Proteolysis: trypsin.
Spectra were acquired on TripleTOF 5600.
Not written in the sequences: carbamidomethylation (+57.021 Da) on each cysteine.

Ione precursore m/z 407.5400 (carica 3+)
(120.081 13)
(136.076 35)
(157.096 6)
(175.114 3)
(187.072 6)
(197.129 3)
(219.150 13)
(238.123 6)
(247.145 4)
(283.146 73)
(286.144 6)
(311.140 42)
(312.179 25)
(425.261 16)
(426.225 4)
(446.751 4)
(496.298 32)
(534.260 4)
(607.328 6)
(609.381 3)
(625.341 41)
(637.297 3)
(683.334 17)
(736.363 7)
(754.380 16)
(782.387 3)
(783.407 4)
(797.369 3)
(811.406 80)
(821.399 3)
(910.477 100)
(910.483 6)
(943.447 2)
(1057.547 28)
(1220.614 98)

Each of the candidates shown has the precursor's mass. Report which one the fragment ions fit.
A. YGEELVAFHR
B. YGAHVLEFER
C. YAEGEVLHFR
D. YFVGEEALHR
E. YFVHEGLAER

Answer: D

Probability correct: 99%
Fragment matches: y2 +HR (312.18), y3 +L (425.26), y4 +A (496.30), y5 +E (625.34), y6 +E (754.38), y7 +G (811.41), y8 +V (910.48), y9 +F (1057.55), b2 +YF (311.14), y5-H2O (607.33), y6-H2O (736.36), a2 (283.15), p (1220.61), int(VG) (157.10), int(GE) (187.07), int(FV-CO) (219.15), int(FV) (247.15), immonium F (120.08), immonium Y (136.08)